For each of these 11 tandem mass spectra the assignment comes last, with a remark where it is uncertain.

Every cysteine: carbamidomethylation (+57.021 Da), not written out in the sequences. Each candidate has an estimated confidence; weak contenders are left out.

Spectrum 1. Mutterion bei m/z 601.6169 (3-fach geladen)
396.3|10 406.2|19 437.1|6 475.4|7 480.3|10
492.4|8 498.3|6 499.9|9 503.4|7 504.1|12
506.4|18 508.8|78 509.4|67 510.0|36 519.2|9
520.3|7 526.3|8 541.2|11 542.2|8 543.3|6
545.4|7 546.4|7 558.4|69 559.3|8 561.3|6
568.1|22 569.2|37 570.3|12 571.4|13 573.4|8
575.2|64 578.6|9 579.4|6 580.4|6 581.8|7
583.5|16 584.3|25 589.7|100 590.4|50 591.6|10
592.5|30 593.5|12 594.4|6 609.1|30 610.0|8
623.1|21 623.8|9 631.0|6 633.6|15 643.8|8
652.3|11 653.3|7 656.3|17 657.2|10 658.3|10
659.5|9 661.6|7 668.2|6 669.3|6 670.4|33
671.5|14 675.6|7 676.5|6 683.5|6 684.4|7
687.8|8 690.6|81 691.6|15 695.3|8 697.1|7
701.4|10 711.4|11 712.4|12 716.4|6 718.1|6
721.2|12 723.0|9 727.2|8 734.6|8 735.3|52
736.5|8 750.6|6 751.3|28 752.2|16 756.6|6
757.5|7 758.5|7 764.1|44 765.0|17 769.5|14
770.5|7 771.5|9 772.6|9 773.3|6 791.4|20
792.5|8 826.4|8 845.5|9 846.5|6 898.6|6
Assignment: EFFYTVGSTTPNFHR
Conf.: high, 99%
Molecular formula: C84H115N21O24 | Calculated monoisotopic mass: 1801.8424 Da | Error: -7.5 ppm | Taxon: Chlamydomonas reinhardtii | Residues whose order the peaks leave open: E1-F2, S8-T9, N12-R15
Peaks accounted for: [(480.3, "y8(2+)"), (508.8, "y9(2+)"), (558.4, "y10(2+)"), (569.2, "b4-18"), (570.3, "b4-18 iso1"), (573.4, "y4"), (609.1, "y11(2+)"), (670.4, "y5"), (671.5, "y5 iso1"), (690.6, "y12(2+)"), (764.1, "y13(2+)"), (771.5, "y6")]

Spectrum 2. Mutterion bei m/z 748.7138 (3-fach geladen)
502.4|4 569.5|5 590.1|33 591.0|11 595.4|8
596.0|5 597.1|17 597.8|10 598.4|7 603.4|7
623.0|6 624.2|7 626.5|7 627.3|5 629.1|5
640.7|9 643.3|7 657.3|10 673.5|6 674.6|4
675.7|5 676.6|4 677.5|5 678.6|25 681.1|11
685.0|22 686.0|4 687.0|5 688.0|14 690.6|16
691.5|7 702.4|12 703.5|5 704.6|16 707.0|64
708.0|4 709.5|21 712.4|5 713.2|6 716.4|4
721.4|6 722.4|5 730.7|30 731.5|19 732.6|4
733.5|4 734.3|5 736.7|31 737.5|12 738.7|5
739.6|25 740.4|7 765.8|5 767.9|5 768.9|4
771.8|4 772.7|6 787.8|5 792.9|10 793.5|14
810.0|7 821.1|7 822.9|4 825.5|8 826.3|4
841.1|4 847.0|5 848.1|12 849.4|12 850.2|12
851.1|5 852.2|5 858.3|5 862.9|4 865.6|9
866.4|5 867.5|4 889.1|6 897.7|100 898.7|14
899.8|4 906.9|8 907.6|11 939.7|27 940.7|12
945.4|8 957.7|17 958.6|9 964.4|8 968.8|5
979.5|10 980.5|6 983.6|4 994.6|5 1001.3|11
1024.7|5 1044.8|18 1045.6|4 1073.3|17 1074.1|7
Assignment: VGSSTDLIVQHIEYVTPEEK
Conf.: high, 99%
Molecular formula: C99H158N24O35 | Calculated monoisotopic mass: 2243.1321 Da | Error: -5.6 ppm | Taxon: Chlamydomonas reinhardtii | Residues whose order the peaks leave open: V9-I12, T16-K20
Peaks accounted for: [(603.4, "y5"), (690.6, "b13(2+)"), (702.4, "y6"), (703.5, "y6 iso1"), (736.7, "y12(2+)"), (792.9, "y13(2+)"), (849.4, "y14(2+)"), (865.6, "y7"), (866.4, "y7 iso1"), (906.9, "y15(2+)"), (957.7, "y16(2+)"), (994.6, "y8"), (1001.3, "y17(2+)"), (1044.8, "y18(2+)"), (1073.3, "y19(2+)")]

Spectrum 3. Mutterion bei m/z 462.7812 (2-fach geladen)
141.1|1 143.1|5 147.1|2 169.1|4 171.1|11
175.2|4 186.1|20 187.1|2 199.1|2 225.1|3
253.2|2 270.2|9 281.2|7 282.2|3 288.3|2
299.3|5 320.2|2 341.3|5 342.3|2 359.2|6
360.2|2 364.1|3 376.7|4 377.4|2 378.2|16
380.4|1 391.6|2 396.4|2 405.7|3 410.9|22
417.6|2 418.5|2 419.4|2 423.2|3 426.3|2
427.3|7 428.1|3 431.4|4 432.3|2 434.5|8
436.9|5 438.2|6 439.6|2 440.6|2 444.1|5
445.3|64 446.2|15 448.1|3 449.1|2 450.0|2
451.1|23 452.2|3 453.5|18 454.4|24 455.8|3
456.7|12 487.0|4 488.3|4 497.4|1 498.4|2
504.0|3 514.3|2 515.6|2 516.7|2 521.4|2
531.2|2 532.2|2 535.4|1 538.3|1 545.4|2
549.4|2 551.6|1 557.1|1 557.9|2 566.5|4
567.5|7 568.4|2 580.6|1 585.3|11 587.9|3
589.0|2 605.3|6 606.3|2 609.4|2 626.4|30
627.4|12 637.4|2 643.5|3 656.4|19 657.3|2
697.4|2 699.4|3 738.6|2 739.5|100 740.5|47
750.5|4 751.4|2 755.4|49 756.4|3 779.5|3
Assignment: GQLQPLLR
Conf.: medium, 80%
Could also be: none of these - very low, 20%
Peaks accounted for: [(169.1, "b2-17"), (175.2, "y1"), (186.1, "b2"), (270.2, "y2-18"), (281.2, "b3-18"), (299.3, "b3"), (427.3, "b4"), (498.4, "y4"), (626.4, "y5"), (627.4, "y5 iso1"), (739.5, "y6"), (740.5, "y6 iso1"), (750.5, "b7"), (751.4, "b7 iso1")]

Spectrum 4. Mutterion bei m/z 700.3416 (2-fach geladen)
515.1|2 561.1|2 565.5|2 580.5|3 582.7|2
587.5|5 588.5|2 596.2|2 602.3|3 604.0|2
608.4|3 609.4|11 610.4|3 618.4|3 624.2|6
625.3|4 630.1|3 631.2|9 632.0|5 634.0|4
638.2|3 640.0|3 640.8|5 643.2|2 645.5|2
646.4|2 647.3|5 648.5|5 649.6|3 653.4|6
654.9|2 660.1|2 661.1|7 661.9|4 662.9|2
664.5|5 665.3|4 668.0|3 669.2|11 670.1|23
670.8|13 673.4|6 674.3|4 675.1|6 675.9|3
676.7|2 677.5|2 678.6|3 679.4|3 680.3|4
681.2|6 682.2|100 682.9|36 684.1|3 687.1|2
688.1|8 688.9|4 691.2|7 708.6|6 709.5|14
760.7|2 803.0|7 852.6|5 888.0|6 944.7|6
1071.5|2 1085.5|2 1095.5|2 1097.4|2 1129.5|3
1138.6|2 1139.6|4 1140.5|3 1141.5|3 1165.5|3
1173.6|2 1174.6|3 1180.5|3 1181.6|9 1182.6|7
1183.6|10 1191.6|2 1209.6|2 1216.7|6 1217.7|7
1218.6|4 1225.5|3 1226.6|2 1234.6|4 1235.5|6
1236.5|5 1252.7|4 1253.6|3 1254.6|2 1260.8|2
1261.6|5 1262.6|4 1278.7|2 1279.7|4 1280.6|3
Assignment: none found

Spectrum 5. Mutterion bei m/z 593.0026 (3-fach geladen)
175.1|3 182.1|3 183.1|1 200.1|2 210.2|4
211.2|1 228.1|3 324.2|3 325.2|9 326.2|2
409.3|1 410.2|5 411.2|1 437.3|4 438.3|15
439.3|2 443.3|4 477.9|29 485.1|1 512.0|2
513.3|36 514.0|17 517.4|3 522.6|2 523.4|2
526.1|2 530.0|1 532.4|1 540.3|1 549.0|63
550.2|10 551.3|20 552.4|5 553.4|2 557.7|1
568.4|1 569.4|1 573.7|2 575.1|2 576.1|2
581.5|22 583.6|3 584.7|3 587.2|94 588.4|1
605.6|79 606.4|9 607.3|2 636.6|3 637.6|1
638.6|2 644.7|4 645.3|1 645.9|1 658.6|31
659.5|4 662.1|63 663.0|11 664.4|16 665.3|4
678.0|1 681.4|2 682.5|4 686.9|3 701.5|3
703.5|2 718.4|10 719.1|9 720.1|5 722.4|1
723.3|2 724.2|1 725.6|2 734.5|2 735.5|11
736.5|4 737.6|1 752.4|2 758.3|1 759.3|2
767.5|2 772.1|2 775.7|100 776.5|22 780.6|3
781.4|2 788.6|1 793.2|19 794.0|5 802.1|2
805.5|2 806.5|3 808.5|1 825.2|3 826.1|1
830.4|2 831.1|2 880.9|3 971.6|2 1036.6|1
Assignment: QVNLLLAAPRPINSDR
Conf.: high, 98%
Molecular formula: C77H133N25O23 | Calculated monoisotopic mass: 1776.0006 Da | Error: -8.2 ppm | Taxon: Chlamydomonas reinhardtii | Residues whose order the peaks leave open: P9-D15
Peaks accounted for: [(175.1, "y1"), (200.1, "a2"), (210.2, "b2-18"), (228.1, "b2"), (324.2, "b3-18"), (325.2, "b3-17"), (437.3, "b4-18"), (438.3, "b4-17"), (439.3, "b4-17 iso1"), (477.9, "y8(2+)"), (513.3, "y9(2+)"), (549.0, "y10(2+)"), (551.3, "b5-17"), (552.4, "b5-17 iso1"), (605.6, "y11(2+)"), (662.1, "y12(2+)"), (664.4, "b6-17"), (665.3, "b6-17 iso1"), (718.4, "y13(2+)"), (734.5, "b7-18"), (735.5, "b7-17 or b14-18(2+)"), (752.4, "b7"), (775.7, "y14(2+)"), (793.2, "b15-18(2+)"), (805.5, "b8-18"), (825.2, "y15(2+)")]

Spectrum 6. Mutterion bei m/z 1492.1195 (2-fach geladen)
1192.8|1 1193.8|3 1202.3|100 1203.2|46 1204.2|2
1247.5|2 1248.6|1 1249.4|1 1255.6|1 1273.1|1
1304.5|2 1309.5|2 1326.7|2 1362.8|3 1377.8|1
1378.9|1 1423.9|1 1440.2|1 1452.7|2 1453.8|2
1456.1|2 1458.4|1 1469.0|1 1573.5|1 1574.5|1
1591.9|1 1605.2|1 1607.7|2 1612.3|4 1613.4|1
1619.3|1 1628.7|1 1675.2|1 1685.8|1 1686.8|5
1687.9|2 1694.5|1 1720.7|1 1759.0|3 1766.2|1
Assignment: unknown

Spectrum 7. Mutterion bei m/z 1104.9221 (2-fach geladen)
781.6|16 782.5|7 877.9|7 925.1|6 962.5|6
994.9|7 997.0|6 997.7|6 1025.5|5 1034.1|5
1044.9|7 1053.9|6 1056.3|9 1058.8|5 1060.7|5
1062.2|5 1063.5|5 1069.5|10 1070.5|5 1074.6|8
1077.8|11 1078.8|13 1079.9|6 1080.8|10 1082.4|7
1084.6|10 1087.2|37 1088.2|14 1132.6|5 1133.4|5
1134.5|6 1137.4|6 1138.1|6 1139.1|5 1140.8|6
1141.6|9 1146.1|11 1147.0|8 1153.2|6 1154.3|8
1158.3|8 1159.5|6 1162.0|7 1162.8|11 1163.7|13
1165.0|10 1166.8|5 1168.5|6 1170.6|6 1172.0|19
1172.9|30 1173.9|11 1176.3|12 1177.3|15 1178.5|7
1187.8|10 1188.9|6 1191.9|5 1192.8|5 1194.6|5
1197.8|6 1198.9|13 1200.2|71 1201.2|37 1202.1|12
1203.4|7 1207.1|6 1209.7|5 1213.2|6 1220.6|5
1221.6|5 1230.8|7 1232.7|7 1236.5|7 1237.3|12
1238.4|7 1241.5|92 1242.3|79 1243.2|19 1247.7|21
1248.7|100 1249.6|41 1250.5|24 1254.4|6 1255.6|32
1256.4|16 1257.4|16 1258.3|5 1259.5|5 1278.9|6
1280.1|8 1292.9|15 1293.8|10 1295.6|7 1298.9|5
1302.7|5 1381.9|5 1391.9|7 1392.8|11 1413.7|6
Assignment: unassigned

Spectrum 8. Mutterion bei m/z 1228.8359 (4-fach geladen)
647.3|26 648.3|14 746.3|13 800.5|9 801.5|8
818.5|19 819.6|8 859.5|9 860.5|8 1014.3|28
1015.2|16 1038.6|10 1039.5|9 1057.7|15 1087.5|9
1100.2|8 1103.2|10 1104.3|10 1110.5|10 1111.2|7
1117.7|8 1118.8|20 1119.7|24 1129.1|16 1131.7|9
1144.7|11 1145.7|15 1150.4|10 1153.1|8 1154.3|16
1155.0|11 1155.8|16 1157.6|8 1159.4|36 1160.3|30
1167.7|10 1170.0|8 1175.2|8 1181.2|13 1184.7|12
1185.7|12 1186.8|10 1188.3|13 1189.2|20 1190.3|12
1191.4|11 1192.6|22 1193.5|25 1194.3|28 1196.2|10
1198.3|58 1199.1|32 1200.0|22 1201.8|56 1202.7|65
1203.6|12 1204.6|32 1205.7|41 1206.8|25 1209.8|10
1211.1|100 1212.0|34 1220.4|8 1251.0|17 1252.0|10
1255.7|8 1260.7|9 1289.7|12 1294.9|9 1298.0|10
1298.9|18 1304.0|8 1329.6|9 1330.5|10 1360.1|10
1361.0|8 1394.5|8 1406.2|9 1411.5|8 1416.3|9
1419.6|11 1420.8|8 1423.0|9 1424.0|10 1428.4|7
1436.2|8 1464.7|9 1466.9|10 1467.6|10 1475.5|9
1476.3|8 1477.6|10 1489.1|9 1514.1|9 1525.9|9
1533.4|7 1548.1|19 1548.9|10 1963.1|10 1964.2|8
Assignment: no peptide assigned

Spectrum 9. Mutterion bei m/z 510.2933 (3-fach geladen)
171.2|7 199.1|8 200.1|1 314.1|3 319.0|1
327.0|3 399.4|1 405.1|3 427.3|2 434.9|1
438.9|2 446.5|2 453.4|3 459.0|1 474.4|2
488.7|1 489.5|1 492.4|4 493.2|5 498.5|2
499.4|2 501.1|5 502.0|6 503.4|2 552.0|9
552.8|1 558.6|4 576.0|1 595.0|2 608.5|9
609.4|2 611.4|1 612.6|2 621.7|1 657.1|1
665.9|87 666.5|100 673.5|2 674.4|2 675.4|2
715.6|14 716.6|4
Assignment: VVDLAEVTAKKWVA
Conf.: fairly high, 90%
Molecular formula: C71H117N17O20 | Calculated monoisotopic mass: 1527.8661 Da | Error: -5.2 ppm | Taxon: Chlamydomonas reinhardtii | Residues whose order the peaks leave open: A5-A14
Peaks accounted for: [(199.1, "b2"), (314.1, "b3"), (552.0, "y10(2+)"), (608.5, "y11(2+)"), (665.9, "y12(2+)"), (715.6, "y13(2+)")]

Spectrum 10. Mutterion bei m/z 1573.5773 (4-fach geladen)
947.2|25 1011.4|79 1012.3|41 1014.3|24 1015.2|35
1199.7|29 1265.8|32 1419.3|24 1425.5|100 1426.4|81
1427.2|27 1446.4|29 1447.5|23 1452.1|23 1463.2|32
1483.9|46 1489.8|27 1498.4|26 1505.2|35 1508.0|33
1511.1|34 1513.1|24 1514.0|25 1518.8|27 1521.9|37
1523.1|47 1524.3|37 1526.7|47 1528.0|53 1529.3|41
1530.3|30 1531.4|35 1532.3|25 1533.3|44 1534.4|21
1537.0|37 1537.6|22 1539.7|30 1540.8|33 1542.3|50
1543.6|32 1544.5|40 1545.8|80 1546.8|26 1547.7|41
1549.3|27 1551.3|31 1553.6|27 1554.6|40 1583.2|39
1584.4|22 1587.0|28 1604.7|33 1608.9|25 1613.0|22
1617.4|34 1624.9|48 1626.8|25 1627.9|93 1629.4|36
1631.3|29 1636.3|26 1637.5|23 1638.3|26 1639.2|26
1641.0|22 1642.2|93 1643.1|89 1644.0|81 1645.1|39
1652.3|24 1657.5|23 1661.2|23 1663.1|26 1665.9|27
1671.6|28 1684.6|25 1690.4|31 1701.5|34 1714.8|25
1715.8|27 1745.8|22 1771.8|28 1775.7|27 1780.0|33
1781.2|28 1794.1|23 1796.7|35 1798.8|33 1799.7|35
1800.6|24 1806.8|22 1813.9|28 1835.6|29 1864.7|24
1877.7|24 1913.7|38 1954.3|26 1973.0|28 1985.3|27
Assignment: unidentified

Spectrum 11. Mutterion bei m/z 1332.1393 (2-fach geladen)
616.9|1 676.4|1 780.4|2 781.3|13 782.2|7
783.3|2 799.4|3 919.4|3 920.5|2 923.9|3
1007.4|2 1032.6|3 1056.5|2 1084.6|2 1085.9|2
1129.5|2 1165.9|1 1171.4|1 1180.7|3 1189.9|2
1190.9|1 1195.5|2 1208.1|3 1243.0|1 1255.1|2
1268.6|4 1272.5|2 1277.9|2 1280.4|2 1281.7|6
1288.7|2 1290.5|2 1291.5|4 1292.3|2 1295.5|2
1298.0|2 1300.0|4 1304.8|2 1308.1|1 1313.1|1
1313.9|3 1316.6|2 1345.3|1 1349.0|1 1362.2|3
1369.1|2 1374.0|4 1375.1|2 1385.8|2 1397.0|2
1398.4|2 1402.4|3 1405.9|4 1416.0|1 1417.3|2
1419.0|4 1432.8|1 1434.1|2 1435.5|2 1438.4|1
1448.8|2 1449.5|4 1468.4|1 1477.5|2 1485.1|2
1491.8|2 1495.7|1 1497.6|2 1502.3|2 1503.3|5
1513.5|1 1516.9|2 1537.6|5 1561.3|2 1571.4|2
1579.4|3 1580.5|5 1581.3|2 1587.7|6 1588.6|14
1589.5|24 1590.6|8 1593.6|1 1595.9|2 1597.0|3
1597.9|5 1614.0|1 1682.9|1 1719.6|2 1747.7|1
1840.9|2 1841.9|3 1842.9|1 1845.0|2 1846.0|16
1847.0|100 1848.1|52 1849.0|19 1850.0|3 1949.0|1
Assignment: no confident match

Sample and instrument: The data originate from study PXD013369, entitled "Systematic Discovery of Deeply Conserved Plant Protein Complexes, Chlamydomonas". Sample species: Chlamydomonas reinhardtii. Recorded for this sample: run type: fraction series; strain: UTEX 2337 (cell wall-less); material: whole cells; extract: nuclear extract (CelLytic PN kit); method: size exclusion fractionation (BioSep-SEC-s4000), Orbitrap Fusion; fraction: 34. The enzyme used for digestion was trypsin. Fragment tolerance: 0.5 m/z.